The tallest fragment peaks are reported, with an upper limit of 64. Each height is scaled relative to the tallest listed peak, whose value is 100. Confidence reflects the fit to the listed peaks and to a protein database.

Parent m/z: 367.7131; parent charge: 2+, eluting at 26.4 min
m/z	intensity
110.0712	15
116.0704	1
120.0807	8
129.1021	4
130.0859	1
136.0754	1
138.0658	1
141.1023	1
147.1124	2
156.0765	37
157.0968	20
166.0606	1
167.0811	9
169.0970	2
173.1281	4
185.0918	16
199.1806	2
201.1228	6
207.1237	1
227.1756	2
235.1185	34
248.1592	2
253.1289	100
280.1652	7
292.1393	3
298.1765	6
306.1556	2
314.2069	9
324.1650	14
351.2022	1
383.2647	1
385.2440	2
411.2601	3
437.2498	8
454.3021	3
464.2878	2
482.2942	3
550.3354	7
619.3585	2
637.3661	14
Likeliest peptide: PSLLAHP
Match probability: 80%
Other candidates: PSLLAPH, 10%
More than one sequence is compatible with the scan.
Observed mass: 733.412 Da
Interpreted peaks (first sequence): y2 = 253.13, y2-H2O = 235.12, a2 = 157.10, b2 = 185.09, imm. H = 110.07, y6 = 637.37, y3 = 324.17, b2-H2O = 167.08, SLL internal = 314.21, y4 = 437.25, y5 = 550.34, b3-H2O = 280.17, b3 = 298.18, SL internal = 201.12, SL-CO internal = 173.13, b5 = 482.29, b4 = 411.26, a5 = 454.30, SLLA internal = 385.24, b5-H2O = 464.29, b6 = 619.36, LL-CO internal = 199.18, LL internal = 227.18, y3-H2O = 306.16, y1 = 116.07, a4 = 383.26

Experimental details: Sample details: run type: standard; material: synthetic tryptic peptide pool. Precursors were fragmented using HCD; instrument: Orbitrap Fusion ETD. Source: synthetic peptides.